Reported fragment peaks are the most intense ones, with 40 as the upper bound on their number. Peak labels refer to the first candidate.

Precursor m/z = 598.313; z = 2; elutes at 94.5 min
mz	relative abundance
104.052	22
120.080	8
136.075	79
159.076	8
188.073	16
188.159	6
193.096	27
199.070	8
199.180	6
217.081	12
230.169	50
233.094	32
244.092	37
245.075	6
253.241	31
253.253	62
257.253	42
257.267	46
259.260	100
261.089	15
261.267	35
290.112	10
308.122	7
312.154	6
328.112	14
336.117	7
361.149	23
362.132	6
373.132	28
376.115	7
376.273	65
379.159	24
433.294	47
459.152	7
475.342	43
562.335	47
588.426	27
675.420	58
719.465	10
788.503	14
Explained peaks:
ion	m/z
y1 +K[TMT6plex]	376.273
y2 +V	475.342
y3 +L	588.426
y4 +M	719.465
b2 +ME	261.089
b3 +D	376.115
b4-H2O	459.152
a2	233.094
immonium M	104.052
intact tag	230.169
Suggested sequence: MEDTMLVK[TMT6plex] 0.99
Molecular formula: C48[13C]4H91N10[15N]O16S2
Intensity explained: 25%
Backbone bonds with an ion: 6 of 7
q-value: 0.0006
From protein: T-complex protein 1 subunit epsilon (MGAL_10B076912, A0A8B6BGH3)
Position in protein: 219-226
Neutral mass: 1194.611 Da
Residues the ladder does not order: M1-E2

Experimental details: The sample was obtained from Mytilus galloprovincialis. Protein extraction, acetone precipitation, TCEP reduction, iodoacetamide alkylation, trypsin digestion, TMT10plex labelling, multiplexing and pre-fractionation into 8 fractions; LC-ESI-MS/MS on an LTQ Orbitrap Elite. Recorded for this sample: material: oocytes; multiplexed conditions: seawater control, DMSO 1.5 M, ethylene glycol 1.5 M, each cryoprotectant with flash freezing or monitored slow freezing; fraction: 1. Enzyme used for proteolysis: trypsin. Measurements were performed with LTQ Orbitrap Elite as the instrument.